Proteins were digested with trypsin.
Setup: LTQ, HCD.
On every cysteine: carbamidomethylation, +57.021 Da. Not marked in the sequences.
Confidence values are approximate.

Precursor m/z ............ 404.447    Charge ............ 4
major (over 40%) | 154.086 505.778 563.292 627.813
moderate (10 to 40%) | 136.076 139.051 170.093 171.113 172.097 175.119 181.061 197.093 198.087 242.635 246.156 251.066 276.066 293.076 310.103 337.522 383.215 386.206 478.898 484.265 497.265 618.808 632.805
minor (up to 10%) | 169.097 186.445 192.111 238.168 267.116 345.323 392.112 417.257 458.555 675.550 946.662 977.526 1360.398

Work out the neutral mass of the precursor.
Taking the proton mass 1.00728 off the m/z and then multiplying by 4 gives 1613.759 Da.

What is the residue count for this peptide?
Number of residues: 13.

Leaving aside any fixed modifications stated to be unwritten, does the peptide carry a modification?
Yes. On the peptide: oxidation on M3.

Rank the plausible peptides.
VNM[Oxidation]EDLREQTHAR
Assignment confidence: firm

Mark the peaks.
ion	m/z
y1 +R	175.119
y2 +A	246.156
y3 +H	383.215
y3^2+	192.111
y4 +T	484.265
y4^2+	242.635
y8^2+	505.778
y8^3+	337.522
y9^2+ +D	563.292
y10^2+ +E	627.813
y8-NH3^2+	497.265
y10-H2O^2+	618.808
b2-NH3	197.093
M[Oxidation]ED internal	392.112